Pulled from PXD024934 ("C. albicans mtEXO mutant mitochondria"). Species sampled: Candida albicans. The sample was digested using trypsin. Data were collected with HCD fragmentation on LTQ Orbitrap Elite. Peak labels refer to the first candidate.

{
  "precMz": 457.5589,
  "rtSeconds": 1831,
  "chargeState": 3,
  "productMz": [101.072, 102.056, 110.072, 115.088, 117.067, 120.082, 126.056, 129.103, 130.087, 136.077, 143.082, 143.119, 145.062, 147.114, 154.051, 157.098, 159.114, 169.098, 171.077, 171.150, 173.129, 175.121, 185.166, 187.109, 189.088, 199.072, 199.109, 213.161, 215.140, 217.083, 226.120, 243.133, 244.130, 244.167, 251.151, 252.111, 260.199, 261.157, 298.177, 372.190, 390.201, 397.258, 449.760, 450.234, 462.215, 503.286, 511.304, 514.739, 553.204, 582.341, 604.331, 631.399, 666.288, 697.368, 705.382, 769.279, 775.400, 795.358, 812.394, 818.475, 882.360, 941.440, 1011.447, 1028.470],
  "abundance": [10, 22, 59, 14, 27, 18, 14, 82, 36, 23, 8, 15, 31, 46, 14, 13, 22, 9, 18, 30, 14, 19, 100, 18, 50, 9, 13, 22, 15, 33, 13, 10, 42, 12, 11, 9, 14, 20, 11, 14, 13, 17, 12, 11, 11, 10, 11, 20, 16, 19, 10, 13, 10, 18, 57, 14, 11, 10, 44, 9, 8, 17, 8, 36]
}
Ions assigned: y1-H2O+ = 129.103 | imm H = 110.072 | y1+ = 147.114 | y7+ = 812.394 | b3+ = 244.130 | y9+ = 1028.470 | y1-NH3+ = 130.087 | b2+ = 145.062 | a2+ = 117.067 | imm E = 102.056 | y9++ = 514.739 | y5+ = 582.341 | y6+ = 697.368 | y3+ = 397.258 | y8+ = 941.440 | y2+ = 260.199 | b3-H2O+ = 226.120 | y4+ = 511.304 | y8-H2O++ = 462.215 | y9-NH3+ = 1011.447
Proposed sequence: SGVVSEDDANHIK
Match confidence: very strong
Mods: none
Chemical formula: C56H91N17O23
Theoretical neutral mass: 1369.6474 Da
Precursor mass error: +5.5 ppm
Backbone bonds with an ion: 11 of 12
Organism: Candida albicans
Neutral mass: 1369.655 Da
Residues the ladder does not order: S1-G2